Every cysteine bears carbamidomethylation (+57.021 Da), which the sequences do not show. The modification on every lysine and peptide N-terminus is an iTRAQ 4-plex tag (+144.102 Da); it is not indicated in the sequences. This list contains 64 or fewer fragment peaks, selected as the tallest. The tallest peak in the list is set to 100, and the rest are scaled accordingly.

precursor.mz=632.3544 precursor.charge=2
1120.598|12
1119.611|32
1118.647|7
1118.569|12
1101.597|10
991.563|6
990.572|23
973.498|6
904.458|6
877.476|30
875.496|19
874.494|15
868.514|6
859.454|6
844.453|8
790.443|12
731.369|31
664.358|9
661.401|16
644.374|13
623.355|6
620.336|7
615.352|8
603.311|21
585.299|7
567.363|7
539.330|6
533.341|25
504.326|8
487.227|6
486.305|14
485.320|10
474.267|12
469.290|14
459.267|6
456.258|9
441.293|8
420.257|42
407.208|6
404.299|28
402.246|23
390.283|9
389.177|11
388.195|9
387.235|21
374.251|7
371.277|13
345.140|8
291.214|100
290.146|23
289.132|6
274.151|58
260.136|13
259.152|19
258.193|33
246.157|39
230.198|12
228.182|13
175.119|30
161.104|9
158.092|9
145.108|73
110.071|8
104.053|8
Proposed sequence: ELSEQIEK
How sure: confident, 99%
Competing matches: nothing close
Molecular formula: C49[13C]6H94N12[15N]2O19
Monoisotopic mass: 1262.6962 Da
Matched intensity: 52%
Cleavages seen: 7 of 7
Neutral mass: 1262.694 Da
Annotated peaks: 291.214 [y1], 420.257 [y2], 533.341 [y3], 661.401 [y4], 790.443 [y5], 877.476 [y6], 274.151 [b1], 387.235 [b2], 474.267 [b3], 603.311 [b4], 731.369 [b5], 844.453 [b6], 973.498 [b7], 402.246 [y2-H2O], 644.374 [y4-NH3], 859.454 [y6-H2O], 456.258 [b3-H2O], 585.299 [b4-H2O], 246.157 [a1], 623.355 [parent-H2O(2+)], 345.140 [internal SEQ], 145.108 [whole tag]

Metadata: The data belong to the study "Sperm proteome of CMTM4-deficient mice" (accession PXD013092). The sample under study is from Mus musculus. Experimental condition: material: sperm; itraq mix: Cmtm4 knockout and wild type. Peptides were produced with trypsin as the protease. Spectra from Q Exactive.